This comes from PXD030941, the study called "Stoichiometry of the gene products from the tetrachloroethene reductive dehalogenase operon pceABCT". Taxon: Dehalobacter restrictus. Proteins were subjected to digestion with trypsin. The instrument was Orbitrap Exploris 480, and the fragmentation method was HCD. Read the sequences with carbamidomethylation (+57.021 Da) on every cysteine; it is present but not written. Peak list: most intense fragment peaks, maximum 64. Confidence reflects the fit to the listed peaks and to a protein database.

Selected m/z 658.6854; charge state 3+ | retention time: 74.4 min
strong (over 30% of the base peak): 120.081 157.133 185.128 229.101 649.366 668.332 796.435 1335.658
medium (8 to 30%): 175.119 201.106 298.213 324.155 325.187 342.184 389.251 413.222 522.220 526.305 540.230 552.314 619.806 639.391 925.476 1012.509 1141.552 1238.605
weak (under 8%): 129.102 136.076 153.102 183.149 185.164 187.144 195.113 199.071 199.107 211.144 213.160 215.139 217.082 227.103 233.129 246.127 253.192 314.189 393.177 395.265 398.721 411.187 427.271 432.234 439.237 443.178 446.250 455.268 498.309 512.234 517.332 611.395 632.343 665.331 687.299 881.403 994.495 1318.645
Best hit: ALLPMIPPESEFPYTLR
Confidence: 99%
Elemental formula: C93H144N20O25S
Calculated mass: 1973.0332 Da
Bond coverage: 14 of 16
Protein: Polyribonucleotide nucleotidyltransferase (pnp, A0A857DHG3)
Residues: 415-431
Species: Dehalobacter restrictus
Stretches of unproven order: A1-L2, T15-L16
Annotated peaks: 175.119 = y1, 389.251 = y3, 552.314 = y4, 649.366 = y5, 325.187 = y5^2, 796.435 = y6, 398.721 = y6^2, 925.476 = y7, 1012.509 = y8, 1141.552 = y9, 1238.605 = y10, 619.806 = y10^2, 1335.658 = y11, 668.332 = y11^2, 185.128 = b2, 298.213 = b3, 395.265 = b4, 526.305 = b5, 639.391 = b6, 632.343 = y5-NH3, 994.495 = y8-H2O, 157.133 = a2, 498.309 = a5, 611.395 = a6, 183.149 = int. LP-CO, 187.144 = int. TL-CO, 195.113 = int. PP, 199.071 = int. ES-H2O, 199.107 = int. PE-CO, 201.106 = int. PM-CO, 211.144 = int. LP, 215.139 = int. TL, 217.082 = int. ES, 227.103 = int. PE, 229.101 = int. PM, 324.155 = int. PPE, 342.184 = int. LPM, 411.187 = int. PPES, 439.237 = int. PMIP, 443.178 = int. PESE, 455.268 = int. LLPM, 540.230 = int. PPESE, 665.331 = int. PMIPPE, 687.299 = int. PPESEF, 120.081 = immonium F, 136.076 = immonium Y